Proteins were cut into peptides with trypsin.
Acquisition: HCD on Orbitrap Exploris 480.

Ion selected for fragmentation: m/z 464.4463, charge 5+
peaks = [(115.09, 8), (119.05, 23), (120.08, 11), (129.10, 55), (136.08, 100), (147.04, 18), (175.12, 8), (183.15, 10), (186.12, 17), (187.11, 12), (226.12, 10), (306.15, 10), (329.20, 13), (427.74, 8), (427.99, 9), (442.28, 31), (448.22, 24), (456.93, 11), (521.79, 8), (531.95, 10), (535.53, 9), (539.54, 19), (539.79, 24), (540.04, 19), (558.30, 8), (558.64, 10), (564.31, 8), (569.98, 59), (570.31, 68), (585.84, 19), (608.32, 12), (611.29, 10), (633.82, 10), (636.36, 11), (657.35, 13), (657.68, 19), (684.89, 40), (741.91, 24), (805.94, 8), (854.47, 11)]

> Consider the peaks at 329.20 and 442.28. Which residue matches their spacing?
It works out to 113.08, which fits leucine or isoleucine (L/I) (residue mass 113.08).

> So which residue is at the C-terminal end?
R (arginine).

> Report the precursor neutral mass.
Subtract 1.00728 from the m/z and multiply the result by 5: 2317.195 Da.

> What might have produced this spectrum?
#1 FGKYDPQNPTKDRITDIGPR (near certain)

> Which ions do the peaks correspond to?
Imm-F: 120.08
Imm-Y: 136.08
y1: 175.12
int(GK): 186.12
int(PQ): 226.12
b5++: 306.15
y3: 329.20
y4: 442.28
y12+++: 456.93
y9++: 521.79
y15+++: 569.98
y15+++ 13C: 570.31
y10++: 585.84
y16+++: 608.32
b5: 611.29
y11++: 636.36
y12++: 684.89
y13++: 741.91
y14++: 805.94
y15++: 854.47

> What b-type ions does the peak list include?
b5.